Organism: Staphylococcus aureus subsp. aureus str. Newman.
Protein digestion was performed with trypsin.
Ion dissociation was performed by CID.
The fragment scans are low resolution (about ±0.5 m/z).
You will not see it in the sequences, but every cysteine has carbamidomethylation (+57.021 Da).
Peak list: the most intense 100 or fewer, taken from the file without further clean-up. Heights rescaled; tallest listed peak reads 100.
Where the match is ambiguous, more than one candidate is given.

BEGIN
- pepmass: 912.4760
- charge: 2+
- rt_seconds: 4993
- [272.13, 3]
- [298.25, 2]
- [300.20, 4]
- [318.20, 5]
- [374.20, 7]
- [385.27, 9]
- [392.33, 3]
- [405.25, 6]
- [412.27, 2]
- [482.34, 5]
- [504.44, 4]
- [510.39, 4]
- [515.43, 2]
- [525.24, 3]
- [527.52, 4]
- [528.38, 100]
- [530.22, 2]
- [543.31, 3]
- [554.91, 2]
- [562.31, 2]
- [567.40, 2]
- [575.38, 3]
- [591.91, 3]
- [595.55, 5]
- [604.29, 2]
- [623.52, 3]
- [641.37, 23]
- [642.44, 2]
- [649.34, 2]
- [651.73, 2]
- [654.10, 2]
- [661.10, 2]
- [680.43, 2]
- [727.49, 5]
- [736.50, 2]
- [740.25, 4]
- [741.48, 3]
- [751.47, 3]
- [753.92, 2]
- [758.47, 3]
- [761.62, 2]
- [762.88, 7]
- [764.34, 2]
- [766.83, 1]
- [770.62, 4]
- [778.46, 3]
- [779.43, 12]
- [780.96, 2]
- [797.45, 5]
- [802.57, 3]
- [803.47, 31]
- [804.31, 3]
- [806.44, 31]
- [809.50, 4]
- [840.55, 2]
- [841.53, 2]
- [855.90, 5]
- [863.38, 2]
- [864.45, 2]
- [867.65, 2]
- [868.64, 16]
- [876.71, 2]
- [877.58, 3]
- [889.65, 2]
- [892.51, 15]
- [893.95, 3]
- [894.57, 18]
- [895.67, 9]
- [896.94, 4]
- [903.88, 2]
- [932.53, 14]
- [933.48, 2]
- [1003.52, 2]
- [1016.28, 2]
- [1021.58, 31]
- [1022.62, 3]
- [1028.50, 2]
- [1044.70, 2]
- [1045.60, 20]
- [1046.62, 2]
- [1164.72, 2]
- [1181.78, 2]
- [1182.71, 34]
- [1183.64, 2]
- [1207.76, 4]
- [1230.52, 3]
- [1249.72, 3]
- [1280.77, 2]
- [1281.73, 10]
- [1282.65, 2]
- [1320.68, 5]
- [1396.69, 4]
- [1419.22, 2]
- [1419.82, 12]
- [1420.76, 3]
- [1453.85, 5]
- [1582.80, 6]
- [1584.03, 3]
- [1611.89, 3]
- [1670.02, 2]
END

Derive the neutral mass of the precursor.
Evaluating 2 × (m/z − 1.00728) gives 1822.937 Da.

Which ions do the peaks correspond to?
300.20 b3, 405.25 y3, 504.44 y4, 525.24 b6-H2O, 543.31 b6, 575.38 y5, 591.91 y10++, 641.37 y11++, 642.44 b7, 727.49 y13++, 751.47 a8, 762.88 y14++, 779.43 b8, 803.47 y7, 804.31 y7 isotope, 806.44 y15++, 892.51 b9, 932.53 y8, 933.48 y8 isotope, 1003.52 b10-H2O, 1021.58 b10, 1022.62 b10 isotope, 1045.60 y9, 1046.62 y9 isotope, 1164.72 y10-H2O, 1182.71 y10, 1183.64 y10 isotope, 1249.72 b12, 1281.73 y11, 1282.65 y11 isotope, 1320.68 b13, 1396.69 y12, 1419.82 b14, 1420.76 b14 isotope, 1453.85 y13, 1582.80 b15, 1611.89 y15

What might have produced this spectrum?
IVSAGDVHLEPMAVYSK[Label:13C(6)15N(2)]
Assignment confidence: 0.99

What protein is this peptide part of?
Lipoprotein (NWMN_0782, A0A0H3K6X5), residues 102 to 118.